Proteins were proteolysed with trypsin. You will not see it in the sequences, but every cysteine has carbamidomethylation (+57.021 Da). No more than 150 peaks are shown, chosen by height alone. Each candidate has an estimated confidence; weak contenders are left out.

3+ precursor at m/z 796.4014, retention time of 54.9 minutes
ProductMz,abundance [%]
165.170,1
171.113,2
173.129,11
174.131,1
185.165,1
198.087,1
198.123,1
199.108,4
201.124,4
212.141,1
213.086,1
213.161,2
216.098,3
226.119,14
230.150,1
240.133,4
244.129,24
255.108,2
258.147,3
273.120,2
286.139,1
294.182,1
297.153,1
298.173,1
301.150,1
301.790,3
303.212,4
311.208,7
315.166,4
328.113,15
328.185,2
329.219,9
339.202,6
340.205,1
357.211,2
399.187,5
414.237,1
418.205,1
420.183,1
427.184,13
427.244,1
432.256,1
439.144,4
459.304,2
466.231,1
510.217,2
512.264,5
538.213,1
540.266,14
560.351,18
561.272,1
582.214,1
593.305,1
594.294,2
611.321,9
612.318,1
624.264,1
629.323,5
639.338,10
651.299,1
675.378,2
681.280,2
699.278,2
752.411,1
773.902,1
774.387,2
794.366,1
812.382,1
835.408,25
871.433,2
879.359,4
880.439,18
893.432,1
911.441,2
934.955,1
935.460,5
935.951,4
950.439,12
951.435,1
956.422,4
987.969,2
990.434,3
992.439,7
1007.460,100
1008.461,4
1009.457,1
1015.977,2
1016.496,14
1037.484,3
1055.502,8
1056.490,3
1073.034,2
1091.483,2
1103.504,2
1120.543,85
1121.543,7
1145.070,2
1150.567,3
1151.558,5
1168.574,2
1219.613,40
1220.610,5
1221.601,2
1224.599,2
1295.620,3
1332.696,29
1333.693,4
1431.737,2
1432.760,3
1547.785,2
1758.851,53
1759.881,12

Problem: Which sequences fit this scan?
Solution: VGSLGSQPDDVLVLGDCDTGVRK (secure)

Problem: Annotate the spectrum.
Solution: 171.113 is internal LG; 173.129 is internal SL-CO; 174.131 is internal SL-CO isotope; 185.165 is internal VL-CO; 198.087 is internal SQ-H2O; 201.124 is internal SL; 213.086 is internal PD; 213.161 is internal VL; 216.098 is internal SQ; 226.119 is b3-H2O; 240.133 is internal GSL-H2O; 244.129 is b3; 255.108 is internal GSQ-H2O; 258.147 is internal GSL; 273.120 is internal GSQ; 286.139 is internal LGD; 303.212 is y2; 315.166 is internal GSLG; 328.113 is internal PDD; 328.185 is internal DVL; 329.219 is a4; 339.202 is b4-H2O; 340.205 is b4-H2O isotope; 357.211 is b4; 414.237 is b5; 418.205 is y7 2+; 427.184 is internal PDDV; 459.304 is y4; 540.266 is internal PDDVL; 560.351 is y5; 611.321 is b7-H2O; 629.323 is b7; 639.338 is internal PDDVLV; 675.378 is y6; 773.902 is y14 2+; 835.408 is y7; 871.433 is y16-NH3 2+; 934.955 is y17-H2O 2+; 935.460 is y17-NH3 2+; 950.439 is y8; 951.435 is y8 isotope; 956.422 is b10; 990.434 is y9-NH3; 1007.460 is y9; 1008.461 is y9 isotope; 1009.457 is y9 2nd isotope; 1015.977 is y19 2+; 1037.484 is b11-H2O; 1055.502 is b11; 1103.504 is y10-NH3; 1120.543 is y10; 1121.543 is y10 isotope; 1150.567 is b12-H2O; 1151.558 is b12-NH3; 1168.574 is b12; 1219.613 is y11; 1220.610 is y11 isotope; 1332.696 is y12; 1333.693 is y12 isotope; 1431.737 is y13; 1758.851 is y16

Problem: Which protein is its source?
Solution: NAD-dependent protein deacetylase (SMACR_01219, A0A8S8ZNY2), residues 245 to 267.